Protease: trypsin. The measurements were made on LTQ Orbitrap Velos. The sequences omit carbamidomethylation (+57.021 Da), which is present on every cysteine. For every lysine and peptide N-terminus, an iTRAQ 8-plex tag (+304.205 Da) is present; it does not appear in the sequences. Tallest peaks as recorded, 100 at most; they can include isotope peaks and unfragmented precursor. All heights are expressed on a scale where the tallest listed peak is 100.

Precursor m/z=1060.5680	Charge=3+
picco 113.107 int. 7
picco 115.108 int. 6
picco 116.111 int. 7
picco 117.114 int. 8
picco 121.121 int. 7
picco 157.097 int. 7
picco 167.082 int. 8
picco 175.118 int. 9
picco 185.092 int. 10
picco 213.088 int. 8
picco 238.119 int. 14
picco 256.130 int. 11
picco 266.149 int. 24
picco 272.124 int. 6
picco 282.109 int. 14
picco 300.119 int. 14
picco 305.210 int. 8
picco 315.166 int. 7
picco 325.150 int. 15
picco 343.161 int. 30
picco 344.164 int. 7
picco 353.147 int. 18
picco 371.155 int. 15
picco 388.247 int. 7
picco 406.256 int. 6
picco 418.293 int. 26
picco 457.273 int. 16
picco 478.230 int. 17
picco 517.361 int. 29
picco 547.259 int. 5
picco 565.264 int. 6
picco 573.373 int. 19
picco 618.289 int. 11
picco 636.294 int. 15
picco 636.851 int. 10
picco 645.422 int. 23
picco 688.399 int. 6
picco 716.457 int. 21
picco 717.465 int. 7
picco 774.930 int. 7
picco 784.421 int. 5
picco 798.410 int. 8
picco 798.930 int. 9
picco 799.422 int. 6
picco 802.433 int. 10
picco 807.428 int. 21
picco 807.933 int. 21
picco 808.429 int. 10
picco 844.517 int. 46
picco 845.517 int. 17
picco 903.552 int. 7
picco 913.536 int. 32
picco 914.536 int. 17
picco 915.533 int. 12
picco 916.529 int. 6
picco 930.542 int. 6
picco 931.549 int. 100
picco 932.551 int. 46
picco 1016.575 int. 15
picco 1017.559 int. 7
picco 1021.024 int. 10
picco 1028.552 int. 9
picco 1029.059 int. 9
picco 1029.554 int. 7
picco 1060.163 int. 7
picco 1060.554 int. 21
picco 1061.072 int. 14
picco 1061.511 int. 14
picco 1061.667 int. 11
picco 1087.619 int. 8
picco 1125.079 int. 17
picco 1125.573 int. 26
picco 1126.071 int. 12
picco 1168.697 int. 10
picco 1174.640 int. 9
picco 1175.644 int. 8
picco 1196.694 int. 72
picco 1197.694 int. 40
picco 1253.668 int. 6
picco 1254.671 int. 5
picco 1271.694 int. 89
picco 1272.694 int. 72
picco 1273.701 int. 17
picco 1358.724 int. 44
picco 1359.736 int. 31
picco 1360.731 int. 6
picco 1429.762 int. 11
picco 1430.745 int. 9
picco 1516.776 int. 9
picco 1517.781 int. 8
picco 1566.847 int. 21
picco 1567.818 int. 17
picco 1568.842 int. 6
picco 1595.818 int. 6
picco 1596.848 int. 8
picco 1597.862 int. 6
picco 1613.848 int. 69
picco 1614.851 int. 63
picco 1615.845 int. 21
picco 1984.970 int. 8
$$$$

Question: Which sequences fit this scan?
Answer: {"LVQAQSPPAPDSAPSASPSATLNDATLLR": "firm, 99%"}

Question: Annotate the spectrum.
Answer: 175.118 is y1, 573.373 is y5, 688.399 is y6, 802.433 is y7, 1016.575 is y9, 1087.619 is y10, 1174.640 is y11, 1271.694 is y12, 1358.724 is y13, 1429.762 is y14, 1516.776 is y15, 1613.848 is y16, 807.428 is y16²⁺, 1125.079 is y23²⁺, 418.293 is b1, 517.361 is b2, 645.422 is b3, 716.457 is b4, 844.517 is b5, 931.549 is b6, 1196.694 is b9, 1566.847 is b13, 784.421 is y7-H2O, 1253.668 is y12-H2O, 1595.818 is y16-H2O, 798.410 is y16-H2O²⁺, 913.536 is b6-H2O, 903.552 is a6, 1168.697 is a9, 157.097 is internal SP-CO, 167.082 is internal SP-H2O, 185.092 is internal SP, 213.088 is internal PD, 238.119 is internal SAP-H2O, 256.130 is internal SAP, 266.149 is internal PPA, 272.124 is internal SPS, 282.109 is internal PDS-H2O, 300.119 is internal PDS, 343.161 is internal LND, 371.155 is internal APDS, 478.230 is internal PPAPD, 565.264 is internal PPAPDS, 305.210 is cleaved tag, 113.107 is reporter ion, 115.108 is reporter ion, 116.111 is reporter ion, 117.114 is reporter ion, 121.121 is reporter ion, 344.164 is internal LND iso1, 717.465 is b4 iso1, 807.933 is y16²⁺ iso1, 808.429 is y16²⁺ iso2, 845.517 is b5 iso1, 914.536 is b6-H2O iso1, 915.533 is b6-H2O iso2, 916.529 is b6-H2O iso3, 932.551 is b6 iso1, 1125.573 is y23²⁺ iso1, 1126.071 is y23²⁺ iso2, 1175.644 is y11 iso1, 1197.694 is b9 iso1, 1254.671 is y12-H2O iso1, 1272.694 is y12 iso1, 1273.701 is y12 iso2, 1359.736 is y13 iso1, 1360.731 is y13 iso2, 1517.781 is y15 iso1, 1614.851 is y16 iso1, 1615.845 is y16 iso2

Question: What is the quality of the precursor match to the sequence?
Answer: Referenced to the computed m/z of 1060.5665, the error is +1.4 ppm.

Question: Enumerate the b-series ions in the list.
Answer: b1, b2, b3, b4, b5, b6, b9 and b13.

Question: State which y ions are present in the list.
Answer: y1, y5, y6, y7, y9, y10, y11, y12, y13, y14, y15, y16 and y23.

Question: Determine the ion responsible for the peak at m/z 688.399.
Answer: The peak at m/z 688.399 comes from y6, that is, the last 6 residues (DATLLR), charge 1+.